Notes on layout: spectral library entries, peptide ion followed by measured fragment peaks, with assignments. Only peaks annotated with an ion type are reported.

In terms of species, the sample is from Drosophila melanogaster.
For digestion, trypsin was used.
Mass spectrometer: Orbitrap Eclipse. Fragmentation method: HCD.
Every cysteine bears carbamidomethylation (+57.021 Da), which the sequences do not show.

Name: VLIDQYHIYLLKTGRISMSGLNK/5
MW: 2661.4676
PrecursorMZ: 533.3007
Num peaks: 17
185.165 792 a2
201.124 243 int. IS
213.160 248 b2
244.093 170 int. DQ
261.157 207 y2
544.216 163 int. DQYH
552.305 189 b5-17
582.315 318 y11^2
644.369 315 y17^3
646.363 300 y12^2
698.724 252 y18^3
702.904 189 y13^2
759.446 188 y14^2
779.752 999 y20^3
840.978 380 y15^2
897.520 273 y16^2
966.049 210 y17^2
Confidence: secure

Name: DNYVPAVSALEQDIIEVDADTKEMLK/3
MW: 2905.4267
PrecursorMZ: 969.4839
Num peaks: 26
169.097 117 int. PA
202.082 56 a2
212.067 78 b2-18
230.077 999 b2
268.166 123 int. VPA
365.146 122 a3
375.129 56 b3-18
393.140 786 b3
426.234 140 int. PAVSA
492.207 62 b4
520.281 55 y4
539.318 111 int. PAVSAL
749.422 120 y6
935.481 139 y8
1050.507 198 y9
1074.536 75 y19^2
1149.575 137 y10
1199.603 113 y22-17^2
1208.112 517 y22^2
1278.616 216 y11
1391.698 223 y12
1504.789 106 y13
1619.813 128 y14
1730.823 84 y15-17
1747.865 103 y15
1876.901 123 y16
Confidence: secure

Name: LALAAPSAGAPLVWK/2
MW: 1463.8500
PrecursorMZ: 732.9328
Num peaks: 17
129.102 307 y1-18
147.113 99 y1
157.133 93 a2
159.091 105 Imm-W
185.128 306 b2
256.165 431 int. ALA
298.213 172 b3
327.203 391 int. ALAA
333.192 102 y2
369.249 162 b4
384.188 91 int. PSAGA
513.292 221 y10^2
642.396 290 y5
928.525 97 y9
1025.575 999 y10
1096.611 210 y11
1167.645 148 y12
Confidence: secure